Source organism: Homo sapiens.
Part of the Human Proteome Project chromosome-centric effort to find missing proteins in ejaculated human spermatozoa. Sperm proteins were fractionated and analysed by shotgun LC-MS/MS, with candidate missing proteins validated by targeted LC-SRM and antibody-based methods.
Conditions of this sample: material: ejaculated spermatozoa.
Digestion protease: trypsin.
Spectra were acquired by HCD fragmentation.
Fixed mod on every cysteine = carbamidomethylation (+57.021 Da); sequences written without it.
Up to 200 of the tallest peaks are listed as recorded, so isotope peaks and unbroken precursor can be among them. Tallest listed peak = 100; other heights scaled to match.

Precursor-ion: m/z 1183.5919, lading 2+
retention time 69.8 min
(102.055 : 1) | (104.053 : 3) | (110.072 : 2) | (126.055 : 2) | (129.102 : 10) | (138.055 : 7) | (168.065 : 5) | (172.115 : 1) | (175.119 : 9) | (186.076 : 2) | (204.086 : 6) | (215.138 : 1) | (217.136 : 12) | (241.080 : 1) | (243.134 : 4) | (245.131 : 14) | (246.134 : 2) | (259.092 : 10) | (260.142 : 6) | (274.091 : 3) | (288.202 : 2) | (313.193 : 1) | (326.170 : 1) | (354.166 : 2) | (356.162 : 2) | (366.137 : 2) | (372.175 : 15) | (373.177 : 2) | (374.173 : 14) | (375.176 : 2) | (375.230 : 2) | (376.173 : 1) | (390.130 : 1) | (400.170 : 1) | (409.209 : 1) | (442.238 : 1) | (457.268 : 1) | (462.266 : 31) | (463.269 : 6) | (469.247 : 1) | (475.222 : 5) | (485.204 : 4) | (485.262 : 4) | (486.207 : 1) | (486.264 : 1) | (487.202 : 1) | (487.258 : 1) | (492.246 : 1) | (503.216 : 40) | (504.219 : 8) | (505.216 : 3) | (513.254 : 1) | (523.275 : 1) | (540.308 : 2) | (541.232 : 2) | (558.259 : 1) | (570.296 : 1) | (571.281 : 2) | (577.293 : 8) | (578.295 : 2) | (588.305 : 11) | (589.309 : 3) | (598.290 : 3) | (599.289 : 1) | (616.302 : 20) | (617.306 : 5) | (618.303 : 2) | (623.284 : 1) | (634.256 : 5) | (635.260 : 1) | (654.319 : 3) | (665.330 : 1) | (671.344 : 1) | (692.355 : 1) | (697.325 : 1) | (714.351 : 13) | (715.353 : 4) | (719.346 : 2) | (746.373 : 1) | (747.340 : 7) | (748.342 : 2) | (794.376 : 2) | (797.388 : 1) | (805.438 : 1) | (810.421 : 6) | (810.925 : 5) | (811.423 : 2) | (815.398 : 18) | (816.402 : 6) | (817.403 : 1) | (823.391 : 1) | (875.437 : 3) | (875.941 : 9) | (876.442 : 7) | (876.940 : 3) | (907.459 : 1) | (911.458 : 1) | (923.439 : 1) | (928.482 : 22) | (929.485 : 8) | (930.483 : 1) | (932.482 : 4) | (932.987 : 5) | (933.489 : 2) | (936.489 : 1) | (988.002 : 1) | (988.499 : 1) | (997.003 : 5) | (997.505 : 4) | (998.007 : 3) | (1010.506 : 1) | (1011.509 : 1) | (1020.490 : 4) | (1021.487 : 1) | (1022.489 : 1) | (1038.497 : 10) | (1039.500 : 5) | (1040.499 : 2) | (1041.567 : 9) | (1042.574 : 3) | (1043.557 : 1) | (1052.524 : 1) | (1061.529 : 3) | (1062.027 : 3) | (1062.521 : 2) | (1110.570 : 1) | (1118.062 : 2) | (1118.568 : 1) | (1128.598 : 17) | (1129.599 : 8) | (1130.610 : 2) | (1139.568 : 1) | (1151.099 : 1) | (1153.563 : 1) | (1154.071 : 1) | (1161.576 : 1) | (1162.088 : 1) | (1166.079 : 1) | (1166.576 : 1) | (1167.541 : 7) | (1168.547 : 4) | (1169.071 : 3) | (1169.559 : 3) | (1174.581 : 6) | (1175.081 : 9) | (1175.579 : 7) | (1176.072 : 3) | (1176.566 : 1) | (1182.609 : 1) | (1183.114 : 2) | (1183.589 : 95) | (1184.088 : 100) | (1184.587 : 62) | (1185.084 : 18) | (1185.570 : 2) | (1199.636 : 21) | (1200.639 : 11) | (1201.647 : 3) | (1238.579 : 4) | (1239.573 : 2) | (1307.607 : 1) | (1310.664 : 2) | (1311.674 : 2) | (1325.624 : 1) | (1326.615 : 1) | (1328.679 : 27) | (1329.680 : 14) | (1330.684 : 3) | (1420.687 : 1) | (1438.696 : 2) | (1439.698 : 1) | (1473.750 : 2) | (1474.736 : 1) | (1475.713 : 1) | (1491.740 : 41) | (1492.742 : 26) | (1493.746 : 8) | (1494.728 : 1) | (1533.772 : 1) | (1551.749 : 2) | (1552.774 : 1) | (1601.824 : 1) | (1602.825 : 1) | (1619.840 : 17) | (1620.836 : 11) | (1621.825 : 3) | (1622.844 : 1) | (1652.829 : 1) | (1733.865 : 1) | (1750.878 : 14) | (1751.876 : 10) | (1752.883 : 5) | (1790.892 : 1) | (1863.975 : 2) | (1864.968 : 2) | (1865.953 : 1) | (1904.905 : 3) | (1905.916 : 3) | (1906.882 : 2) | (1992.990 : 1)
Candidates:
#1 MLEEIMKYEASILTHDSSIR, probability 0.99
PTMs: none | Calculated monoisotopic mass: 2365.1658 Da | Precursor error: +1.5 ppm | Share of listed intensity explained: 89% | Bonds covered: 18 of 19 | Species: Homo sapiens | Measured neutral mass: 2365.169 Da
Assignments:
175.12,y1
288.20,y2
462.27,y4
577.29,y5
714.35,y6
815.40,y7
928.48,y8
1041.57,y9
1128.60,y10
1199.64,y11
1328.68,y12
1491.74,y13
746.37,y13²⁺
1619.84,y14
810.42,y14²⁺
1750.88,y15
875.94,y15²⁺
1863.98,y16
932.48,y16²⁺
1992.99,y17
997.00,y17²⁺
1061.53,y18²⁺
1118.06,y19²⁺
245.13,b2
374.17,b3
503.22,b4
616.30,b5
747.34,b6
875.44,b7
1038.50,b8
1167.54,b9
1238.58,b10
1438.70,b12
1652.83,b14
1904.91,b16
697.33,y6-NH3
797.39,y7-H2O
911.46,y8-NH3
1310.66,y12-H2O
1601.82,y14-H2O
988.00,y17-H2O²⁺
988.50,y17-NH3²⁺
1052.52,y18-H2O²⁺
356.16,b3-H2O
485.20,b4-H2O
598.29,b5-H2O
1020.49,b8-H2O
1307.61,b11-H2O
1420.69,b12-H2O
1533.77,b13-H2O
217.14,a2
475.22,a4
588.31,a5
719.35,a6
1010.51,a8
1174.58,prec-H2O²⁺
1183.59,prec²⁺
215.14,internal-LT
241.08,internal-EE-H2O
243.13,internal-LE
259.09,internal-EE
260.14,internal-MK
354.17,internal-LEE-H2O
372.18,internal-LEE
485.26,internal-LEEI
492.25,internal-KYEA
102.06,imm E
104.05,imm M
110.07,imm H
246.13,b2 isotope
373.18,internal-LEE isotope
375.18,b3 isotope
463.27,y4 isotope
486.21,b4-H2O isotope
486.26,internal-LEEI isotope
504.22,b4 isotope
578.30,y5 isotope
589.31,a5 isotope
599.29,b5-H2O isotope
617.31,b5 isotope
715.35,y6 isotope
748.34,b6 isotope
810.93,y14²⁺ isotope
811.42,y14²⁺ 2nd isotope
816.40,y7 isotope
817.40,y7 2nd isotope
876.44,y15²⁺ isotope
876.94,y15²⁺ 2nd isotope
929.49,y8 isotope
930.48,y8 2nd isotope
932.99,y16²⁺ isotope
933.49,y16²⁺ 2nd isotope
997.51,y17²⁺ isotope
998.01,y17²⁺ 2nd isotope
1011.51,a8 isotope
1021.49,b8-H2O isotope
1022.49,b8-H2O 2nd isotope
1039.50,b8 isotope
1040.50,b8 2nd isotope
1042.57,y9 isotope
1062.03,y18²⁺ isotope
1062.52,y18²⁺ 2nd isotope
1118.57,y19²⁺ isotope
1129.60,y10 isotope
1130.61,y10 2nd isotope
1168.55,b9 isotope
1169.56,b9 2nd isotope
1175.08,prec-H2O²⁺ isotope
1175.58,prec-H2O²⁺ 2nd isotope
1176.07,prec-H2O²⁺ 3rd isotope
1184.09,prec²⁺ isotope
1184.59,prec²⁺ 2nd isotope
1185.08,prec²⁺ 3rd isotope
1200.64,y11 isotope
1201.65,y11 2nd isotope
1239.57,b10 isotope
1311.67,y12-H2O isotope
1329.68,y12 isotope
1330.68,y12 2nd isotope
1439.70,b12 isotope
1492.74,y13 isotope
1493.75,y13 2nd isotope
1602.83,y14-H2O isotope
1620.84,y14 isotope
1751.88,y15 isotope
1752.88,y15 2nd isotope
1864.97,y16 isotope
1905.92,b16 isotope